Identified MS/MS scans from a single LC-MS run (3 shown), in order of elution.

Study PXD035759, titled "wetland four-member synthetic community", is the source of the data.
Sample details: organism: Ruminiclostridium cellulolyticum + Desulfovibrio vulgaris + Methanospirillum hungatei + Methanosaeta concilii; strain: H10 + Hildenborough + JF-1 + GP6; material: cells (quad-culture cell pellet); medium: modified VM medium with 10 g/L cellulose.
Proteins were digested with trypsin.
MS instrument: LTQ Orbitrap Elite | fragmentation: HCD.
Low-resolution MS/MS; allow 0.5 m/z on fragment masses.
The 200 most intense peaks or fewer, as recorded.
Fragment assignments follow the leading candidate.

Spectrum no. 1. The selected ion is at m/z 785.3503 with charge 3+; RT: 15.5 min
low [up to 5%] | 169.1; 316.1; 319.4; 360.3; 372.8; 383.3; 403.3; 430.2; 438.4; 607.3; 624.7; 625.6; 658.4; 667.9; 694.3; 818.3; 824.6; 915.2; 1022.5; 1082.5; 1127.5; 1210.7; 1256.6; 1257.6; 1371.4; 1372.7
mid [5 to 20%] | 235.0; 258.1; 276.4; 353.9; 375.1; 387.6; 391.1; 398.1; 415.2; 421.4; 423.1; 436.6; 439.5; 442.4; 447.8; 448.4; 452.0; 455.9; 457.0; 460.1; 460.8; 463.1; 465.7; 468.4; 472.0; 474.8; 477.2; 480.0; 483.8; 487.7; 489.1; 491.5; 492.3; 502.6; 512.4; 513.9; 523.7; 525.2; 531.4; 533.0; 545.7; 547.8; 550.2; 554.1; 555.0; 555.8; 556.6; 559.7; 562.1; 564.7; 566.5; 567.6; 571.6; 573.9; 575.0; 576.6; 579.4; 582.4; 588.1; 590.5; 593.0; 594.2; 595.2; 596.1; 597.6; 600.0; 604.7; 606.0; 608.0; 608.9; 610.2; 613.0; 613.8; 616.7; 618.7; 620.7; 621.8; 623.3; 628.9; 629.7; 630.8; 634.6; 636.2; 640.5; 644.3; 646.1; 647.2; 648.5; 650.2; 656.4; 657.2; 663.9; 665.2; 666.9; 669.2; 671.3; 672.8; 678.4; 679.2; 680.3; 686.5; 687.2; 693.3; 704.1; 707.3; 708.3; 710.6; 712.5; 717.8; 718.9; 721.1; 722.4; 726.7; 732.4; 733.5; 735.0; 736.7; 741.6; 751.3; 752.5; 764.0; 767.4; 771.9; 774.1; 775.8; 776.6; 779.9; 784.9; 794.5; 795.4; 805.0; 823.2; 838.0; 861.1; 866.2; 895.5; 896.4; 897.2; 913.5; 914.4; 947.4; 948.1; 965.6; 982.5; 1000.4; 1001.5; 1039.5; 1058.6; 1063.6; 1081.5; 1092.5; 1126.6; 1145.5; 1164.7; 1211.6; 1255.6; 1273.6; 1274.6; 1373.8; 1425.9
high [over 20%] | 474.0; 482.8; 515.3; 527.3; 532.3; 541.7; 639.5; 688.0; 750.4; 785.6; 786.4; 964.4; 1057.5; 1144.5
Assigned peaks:
m/z 276.4: y2
m/z 403.3: b4-H2O
m/z 421.4: b4
m/z 532.3: b11-H2O++
m/z 541.7: b11++
m/z 606.0: b12++
m/z 693.3: y6
m/z 707.3: b7
m/z 732.4: y7-H2O
m/z 733.5: y7-H2O iso1
m/z 750.4: y7
m/z 751.3: y7 iso1
m/z 824.6: y16++
m/z 895.5: b9
m/z 913.5: y8
m/z 982.5: b10
m/z 1000.4: y9
m/z 1001.5: y9 iso1
m/z 1057.5: y10
m/z 1058.6: y10 iso1
m/z 1081.5: b11
m/z 1082.5: b11 iso1
m/z 1144.5: y11
m/z 1145.5: y11 iso1
m/z 1273.6: y12
m/z 1274.6: y12 iso1
m/z 1372.7: y13
Leading candidate: HPVSANTSTSVESGSYGSDSQEK - 99%
Precursor mass error: -0.6 ppm
Organism: Ruminiclostridium cellulolyticum
Neutral mass: 2353.029 Da

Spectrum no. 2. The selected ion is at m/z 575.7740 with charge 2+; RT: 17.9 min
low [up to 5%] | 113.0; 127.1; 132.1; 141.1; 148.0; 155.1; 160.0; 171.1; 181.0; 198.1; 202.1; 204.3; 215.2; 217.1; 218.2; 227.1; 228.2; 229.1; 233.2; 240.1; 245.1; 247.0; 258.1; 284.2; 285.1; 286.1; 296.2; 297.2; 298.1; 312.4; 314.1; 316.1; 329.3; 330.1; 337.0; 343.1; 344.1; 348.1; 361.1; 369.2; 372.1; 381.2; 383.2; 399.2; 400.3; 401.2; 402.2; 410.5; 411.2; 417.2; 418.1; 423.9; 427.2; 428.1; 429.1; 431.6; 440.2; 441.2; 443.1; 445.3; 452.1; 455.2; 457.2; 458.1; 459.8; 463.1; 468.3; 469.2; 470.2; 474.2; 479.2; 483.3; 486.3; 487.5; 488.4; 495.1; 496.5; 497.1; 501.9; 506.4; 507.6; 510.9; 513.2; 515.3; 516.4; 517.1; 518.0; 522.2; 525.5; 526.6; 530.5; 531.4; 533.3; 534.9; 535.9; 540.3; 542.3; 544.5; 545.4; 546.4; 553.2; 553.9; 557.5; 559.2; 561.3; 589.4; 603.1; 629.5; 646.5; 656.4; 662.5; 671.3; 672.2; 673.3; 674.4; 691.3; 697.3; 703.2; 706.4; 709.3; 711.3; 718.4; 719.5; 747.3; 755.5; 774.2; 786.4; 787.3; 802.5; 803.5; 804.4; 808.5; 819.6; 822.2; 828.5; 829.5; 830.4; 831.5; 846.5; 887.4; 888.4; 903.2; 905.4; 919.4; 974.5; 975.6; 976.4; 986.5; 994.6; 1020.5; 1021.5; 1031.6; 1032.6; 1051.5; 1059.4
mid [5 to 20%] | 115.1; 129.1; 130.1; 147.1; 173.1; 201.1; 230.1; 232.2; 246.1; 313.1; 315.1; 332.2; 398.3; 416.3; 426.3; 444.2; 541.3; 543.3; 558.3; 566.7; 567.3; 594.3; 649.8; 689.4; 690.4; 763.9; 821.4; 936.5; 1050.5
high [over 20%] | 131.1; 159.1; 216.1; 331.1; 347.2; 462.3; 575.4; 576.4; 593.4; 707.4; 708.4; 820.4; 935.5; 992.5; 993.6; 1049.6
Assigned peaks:
m/z 129.1: y1-H2O
m/z 130.1: y1-NH3
m/z 131.1: a2
m/z 141.1: b2-H2O
m/z 147.1: y1
m/z 159.1: b2
m/z 198.1: b3-H2O
m/z 216.1: b3
m/z 228.2: y2-H2O
m/z 246.1: y2
m/z 313.1: b4-H2O
m/z 331.1: b4
m/z 347.2: y3
m/z 416.3: a5
m/z 426.3: b5-H2O
m/z 427.2: b5-H2O iso1
m/z 444.2: b5
m/z 462.3: y4
m/z 463.1: y4 iso1
m/z 540.3: b6-H2O
m/z 541.3: b6-NH3
m/z 542.3: b6-NH3 iso1
m/z 558.3: b6
m/z 559.2: b6 iso1
m/z 566.7: precursor-H2O++
m/z 593.4: y5
m/z 594.3: y5 iso1
m/z 672.2: b7-NH3
m/z 690.4: y6-NH3
m/z 691.3: y6-NH3 iso1
m/z 707.4: y6
m/z 708.4: y6 iso1
m/z 786.4: b8-H2O
m/z 804.4: b8
m/z 820.4: y7
m/z 821.4: y7 iso1
m/z 887.4: b9-H2O
m/z 935.5: y8
m/z 936.5: y8 iso1
m/z 974.5: y9-H2O
m/z 992.5: y9
m/z 993.6: y9 iso1
m/z 1049.6: y10
m/z 1050.5: y10 iso1
Leading candidate: TGGDINMDTVK - 99%
Precursor mass error: -0.1 ppm
Organism: Methanothrix soehngenii
Neutral mass: 1149.533 Da

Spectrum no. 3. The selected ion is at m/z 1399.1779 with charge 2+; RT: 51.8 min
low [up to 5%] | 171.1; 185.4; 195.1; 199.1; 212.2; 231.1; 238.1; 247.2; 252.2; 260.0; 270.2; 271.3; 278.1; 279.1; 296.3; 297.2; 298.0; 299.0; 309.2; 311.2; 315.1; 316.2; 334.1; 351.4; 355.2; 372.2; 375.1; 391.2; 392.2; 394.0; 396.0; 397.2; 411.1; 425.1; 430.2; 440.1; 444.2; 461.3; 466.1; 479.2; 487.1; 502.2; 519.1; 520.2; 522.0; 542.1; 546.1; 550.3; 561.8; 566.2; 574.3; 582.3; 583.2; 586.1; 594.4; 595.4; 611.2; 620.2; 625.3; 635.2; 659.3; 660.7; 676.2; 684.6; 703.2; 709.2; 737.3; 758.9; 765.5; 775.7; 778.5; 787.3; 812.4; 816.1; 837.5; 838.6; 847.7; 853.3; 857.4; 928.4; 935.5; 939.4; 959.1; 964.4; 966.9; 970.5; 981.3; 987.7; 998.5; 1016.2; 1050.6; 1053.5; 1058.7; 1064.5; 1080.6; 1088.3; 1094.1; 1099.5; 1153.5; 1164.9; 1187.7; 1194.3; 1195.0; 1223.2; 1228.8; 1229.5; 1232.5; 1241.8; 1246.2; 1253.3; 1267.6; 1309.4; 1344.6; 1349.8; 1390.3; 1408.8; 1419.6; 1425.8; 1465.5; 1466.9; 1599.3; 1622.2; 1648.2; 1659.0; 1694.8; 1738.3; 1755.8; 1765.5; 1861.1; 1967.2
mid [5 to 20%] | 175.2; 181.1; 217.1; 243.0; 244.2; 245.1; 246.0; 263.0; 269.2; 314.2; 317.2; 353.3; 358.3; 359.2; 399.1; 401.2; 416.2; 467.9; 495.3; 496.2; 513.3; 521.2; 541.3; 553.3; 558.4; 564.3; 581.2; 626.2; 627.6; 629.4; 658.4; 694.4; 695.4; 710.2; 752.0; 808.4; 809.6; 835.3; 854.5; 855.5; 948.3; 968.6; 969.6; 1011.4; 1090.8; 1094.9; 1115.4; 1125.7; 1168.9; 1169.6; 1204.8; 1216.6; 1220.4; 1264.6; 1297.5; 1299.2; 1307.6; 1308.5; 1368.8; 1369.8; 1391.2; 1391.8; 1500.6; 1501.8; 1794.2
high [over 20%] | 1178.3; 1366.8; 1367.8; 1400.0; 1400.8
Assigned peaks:
m/z 175.2: y1
m/z 246.0: y2
m/z 391.2: y3-H2O
m/z 416.2: a5
m/z 444.2: b5
m/z 496.2: y4
m/z 553.3: a6
m/z 581.2: b6
m/z 582.3: b6 iso1
m/z 625.3: y5
m/z 694.4: b7
m/z 1011.4: b10
m/z 1297.5: y11
m/z 1307.6: y23++
m/z 1390.3: precursor-H2O++
m/z 1425.8: y12
m/z 1500.6: b14
Leading candidate: AISATHIGPYETMQPVYEAIESYAR - 90%
Precursor mass error: -0.6 ppm
Organism: Ruminiclostridium cellulolyticum
Neutral mass: 2796.341 Da